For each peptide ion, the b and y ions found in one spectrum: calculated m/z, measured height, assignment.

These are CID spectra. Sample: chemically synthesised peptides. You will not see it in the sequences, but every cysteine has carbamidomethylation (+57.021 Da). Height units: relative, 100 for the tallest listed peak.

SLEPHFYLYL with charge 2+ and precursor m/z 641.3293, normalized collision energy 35
201.123	9	b(2)
295.165	47	y(2)
330.166	9	b(3)
408.249	3	y(3)
494.250	3	b(8)++
541.271	7	y(8)++
564.278	4	b(5)
571.313	5	y(4)
575.782	100	b(9)++
597.813	2	y(9)++
711.346	7	b(6)
718.381	2	y(5)
855.440	1	y(6)
874.409	12	b(7)
952.493	32	y(7)
987.493	86	b(8)
1081.535	22	y(8)
1150.557	44	b(9)

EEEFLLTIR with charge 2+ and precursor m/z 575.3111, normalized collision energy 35
175.119	4	y(1)
259.092	3	b(2)
288.203	19	y(2)
381.747	1	y(6)++
388.135	2	b(3)
389.251	100	y(3)
446.269	2	y(7)++
502.335	75	y(4)
535.203	2	b(4)
615.419	36	y(5)
648.288	6	b(5)
761.372	7	b(6)
762.487	17	y(6)
862.419	3	b(7)
891.530	11	y(7)

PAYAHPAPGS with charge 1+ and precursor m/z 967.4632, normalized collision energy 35
331.161	2	y(4)
332.160	4	b(3)
403.198	6	b(4)
428.214	8	y(5)
540.257	100	b(5)
565.273	6	y(6)
636.310	4	y(7)
637.309	12	b(6)
708.346	75	b(7)
799.373	7	y(8)
805.399	3	b(8)
862.421	11	b(9)
870.410	2	y(9)

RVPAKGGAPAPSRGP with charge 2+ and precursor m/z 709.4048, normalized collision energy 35
256.177	9	b(2)
329.193	2	y(3)
341.188	3	y(7)++
416.225	3	y(4)
424.267	6	b(4)
453.269	2	b(10)++
497.775	10	y(11)++
501.796	2	b(11)++
513.278	12	y(5)
545.312	3	b(12)++
552.362	9	b(5)
581.820	12	y(13)++
584.315	2	y(6)
609.383	23	b(6)
623.362	100	b(13)++
631.354	14	y(14)++
651.873	31	b(14)++
666.405	16	b(7)
681.368	33	y(7)
737.442	20	b(8)
752.405	9	y(8)
809.426	8	y(9)
834.494	4	b(9)
866.448	37	y(10)
905.532	42	b(10)
994.543	7	y(11)
1002.584	3	b(11)
1065.580	6	y(12)
1089.616	4	b(12)
1162.633	62	y(13)
1261.701	17	y(14)

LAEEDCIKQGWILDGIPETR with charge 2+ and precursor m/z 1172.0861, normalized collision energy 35
502.262	5	y(4)
672.367	9	y(6)
787.394	1	y(7)
893.469	2	y(15)++
900.479	2	y(8)
1013.563	2	y(9)
1015.504	1	y(17)++
1080.026	100	y(18)++
1256.663	2	y(11)
1384.722	1	y(12)
1671.805	2	b(14)

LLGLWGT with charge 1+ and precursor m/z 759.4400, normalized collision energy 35
227.175	2	b(2)
284.197	6	b(3)
363.166	14	y(3)
397.281	22	b(4)
476.250	2	y(4)
533.272	8	y(5)
583.360	100	b(5)
640.382	53	b(6)
646.356	7	y(6)

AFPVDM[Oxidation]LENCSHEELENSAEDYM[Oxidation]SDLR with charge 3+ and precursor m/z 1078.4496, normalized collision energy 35
490.262	6	y(4)
637.297	12	y(5)
709.297	12	b(12)++
723.296	12	y(12)++
779.838	12	y(13)++
800.361	37	y(6)
838.340	19	b(14)++
894.882	25	b(15)++
915.388	62	y(7)
919.423	19	b(8)
959.403	44	b(16)++
977.410	19	y(16)++
1016.425	50	b(17)++
1020.926	12	y(17)++
1033.466	12	b(9)
1044.430	75	y(8)
1059.941	31	b(18)++
1095.459	6	b(19)++
1100.942	12	y(18)++
1115.467	50	y(9)
1157.963	25	y(19)++
1159.981	12	b(20)++
1193.497	6	b(10)
1202.499	37	y(10)
1217.494	25	b(21)++
1222.484	25	y(20)++
1279.026	12	y(21)++
1280.529	6	b(11)
1299.026	19	b(22)++
1316.542	44	y(11)
1352.544	25	y(22)++
1372.543	37	b(23)++
1410.057	50	y(23)++
1445.585	19	y(12)
1459.592	19	y(24)++
1473.573	19	b(25)++
1508.118	100	y(25)++
1530.115	12	b(26)++

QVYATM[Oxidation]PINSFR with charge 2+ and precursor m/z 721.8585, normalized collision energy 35
228.134	3	b(2)
322.187	6	y(2)
391.198	7	b(3)
409.219	11	y(3)
440.721	2	y(7)++
462.235	7	b(4)
491.245	7	y(8)++
523.262	22	y(4)
526.763	6	y(9)++
563.282	5	b(5)
608.295	36	y(10)++
636.346	7	y(5)
657.829	10	y(11)++
710.318	19	b(6)
733.399	100	y(6)
807.371	2	b(7)
880.435	23	y(7)
920.455	6	b(8)
981.482	29	y(8)
1034.498	4	b(9)
1052.519	14	y(9)
1121.530	3	b(10)
1215.583	33	y(10)
1268.598	4	b(11)

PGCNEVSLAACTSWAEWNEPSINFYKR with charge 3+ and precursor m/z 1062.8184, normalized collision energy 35
315.112	3	b(3)
429.155	6	b(4)
464.256	2	y(7)++
466.277	3	y(3)
512.782	16	y(8)++
558.198	10	b(5)
577.304	2	y(9)++
613.346	6	y(4)
634.325	4	y(10)++
657.266	14	b(6)
727.389	24	y(5)
744.298	5	b(7)
791.886	7	y(12)++
827.405	7	y(13)++
840.473	8	y(6)
857.382	10	b(8)
920.444	7	y(14)++
927.505	5	y(7)
928.419	16	b(9)
963.960	6	y(15)++
999.456	13	b(10)
1014.484	13	y(16)++
1024.557	56	y(8)
1094.500	17	y(17)++
1130.018	42	y(18)++
1153.600	13	y(9)
1159.487	4	b(11)
1165.537	54	y(19)++
1222.079	33	y(20)++
1260.535	3	b(12)
1265.595	100	y(21)++
1267.643	18	y(10)
1315.129	53	y(22)++
1347.567	4	b(13)
1379.650	15	y(23)++
1436.672	16	y(24)++
1453.722	11	y(11)
1506.668	5	b(26)++
1516.687	7	y(25)++
1533.646	3	b(14)
1545.198	6	y(26)++
1582.765	7	y(12)
1604.683	2	b(15)
1653.802	6	y(13)
1733.726	6	b(16)
1839.881	2	y(14)
1926.913	1	y(15)

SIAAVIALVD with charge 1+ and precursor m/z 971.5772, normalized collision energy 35
442.266	1	b(5)
530.318	2	y(5)
555.350	4	b(6)
626.387	15	b(7)
739.471	42	b(8)
838.540	100	b(9)

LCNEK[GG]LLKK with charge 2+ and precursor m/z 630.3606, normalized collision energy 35
274.122	15	b(2)
275.208	19	y(2)
372.261	4	y(5)++
388.292	12	y(3)
436.718	3	b(6)++
493.260	1	b(7)++
493.803	21	y(7)++
501.376	13	y(4)
517.208	16	b(4)
557.308	9	b(8)++
573.819	100	y(8)++
743.514	24	y(5)
759.345	13	b(5)
872.556	37	y(6)
985.514	54	b(7)
986.599	86	y(7)
1113.609	19	b(8)
1146.630	1	y(8)